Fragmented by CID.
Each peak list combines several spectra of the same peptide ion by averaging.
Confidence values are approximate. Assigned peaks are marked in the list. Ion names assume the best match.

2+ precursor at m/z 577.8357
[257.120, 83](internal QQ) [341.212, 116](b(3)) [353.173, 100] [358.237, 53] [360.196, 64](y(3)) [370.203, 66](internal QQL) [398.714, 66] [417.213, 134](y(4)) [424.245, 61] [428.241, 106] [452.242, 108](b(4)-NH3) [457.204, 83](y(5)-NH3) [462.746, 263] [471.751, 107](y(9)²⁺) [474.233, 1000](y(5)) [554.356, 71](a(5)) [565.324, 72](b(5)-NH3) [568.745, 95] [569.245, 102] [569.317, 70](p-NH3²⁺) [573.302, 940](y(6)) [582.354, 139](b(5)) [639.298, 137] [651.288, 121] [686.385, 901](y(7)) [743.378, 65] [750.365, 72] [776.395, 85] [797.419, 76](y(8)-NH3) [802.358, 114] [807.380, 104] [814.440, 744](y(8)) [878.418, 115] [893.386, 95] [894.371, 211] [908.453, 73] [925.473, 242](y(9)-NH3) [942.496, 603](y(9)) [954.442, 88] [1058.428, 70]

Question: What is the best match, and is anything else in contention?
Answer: LVQQLVGGANR
Chance of being right: 0.99

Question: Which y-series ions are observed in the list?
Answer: y3, y4, y5, y6, y7, y8 and y9.

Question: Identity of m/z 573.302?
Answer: The identity of the m/z 573.302 peak is y(6): the last 6 residues (VGGANR), charge 1+.

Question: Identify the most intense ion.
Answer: That peak, m/z 474.233, is y(5): the last 5 residues (GGANR), charge 1+.

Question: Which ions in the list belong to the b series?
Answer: b3 and b5.